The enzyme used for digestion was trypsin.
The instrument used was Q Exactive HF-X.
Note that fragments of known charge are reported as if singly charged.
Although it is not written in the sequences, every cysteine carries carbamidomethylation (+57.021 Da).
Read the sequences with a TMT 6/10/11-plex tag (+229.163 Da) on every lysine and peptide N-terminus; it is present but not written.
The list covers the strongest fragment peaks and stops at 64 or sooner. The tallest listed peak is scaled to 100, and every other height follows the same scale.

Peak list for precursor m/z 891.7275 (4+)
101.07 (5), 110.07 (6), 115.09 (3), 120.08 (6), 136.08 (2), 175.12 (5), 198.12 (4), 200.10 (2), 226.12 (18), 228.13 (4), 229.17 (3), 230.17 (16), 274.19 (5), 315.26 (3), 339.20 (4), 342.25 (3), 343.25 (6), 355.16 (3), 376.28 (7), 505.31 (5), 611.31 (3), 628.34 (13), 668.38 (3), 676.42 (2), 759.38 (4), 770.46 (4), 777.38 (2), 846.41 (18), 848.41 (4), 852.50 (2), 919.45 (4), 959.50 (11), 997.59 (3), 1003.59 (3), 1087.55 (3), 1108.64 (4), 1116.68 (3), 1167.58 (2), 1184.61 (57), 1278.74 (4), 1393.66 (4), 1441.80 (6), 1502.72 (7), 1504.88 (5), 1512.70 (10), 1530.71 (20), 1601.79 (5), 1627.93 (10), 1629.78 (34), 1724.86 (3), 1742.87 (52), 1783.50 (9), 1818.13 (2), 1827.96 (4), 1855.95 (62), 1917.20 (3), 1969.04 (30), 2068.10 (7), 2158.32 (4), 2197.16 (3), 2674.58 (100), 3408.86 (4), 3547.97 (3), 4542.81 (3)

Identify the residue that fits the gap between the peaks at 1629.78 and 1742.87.
The match is leucine or isoleucine (L/I): gap 113.09, residue mass 113.08.

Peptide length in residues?
A total of 31 residues.

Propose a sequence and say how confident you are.
CTATNAAGTTQSHVLLLVQALPQISMPQEVR (prob. 0.99)

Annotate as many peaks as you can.
101.07 immonium Q
110.07 immonium H
175.12 y1
198.12 int. PQ-CO
200.10 int. QA
226.12 int. PQ
228.13 int. VQ
230.17 cleaved tag
274.19 y2
339.20 int. LPQ
355.16 int. PQE
611.31 y5-NH3
628.34 y5
759.38 y6
777.38 b5
846.41 y7
848.41 b6
919.45 b7
959.50 y8
1087.55 y9
1167.58 y10-NH3
1184.61 y10
1393.66 b12
1502.72 a13
1512.70 b13-H2O
1530.71 b13
1601.79 a14
1629.78 b14
1724.86 b15-H2O
1742.87 b15
1827.96 a16
1855.95 b16
1969.04 b17
2068.10 b18

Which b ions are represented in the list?
b5, b6, b7, b12, b13, b14, b15, b16, b17 and b18.

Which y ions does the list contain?
y1, y2, y5, y6, y7, y8, y9 and y10.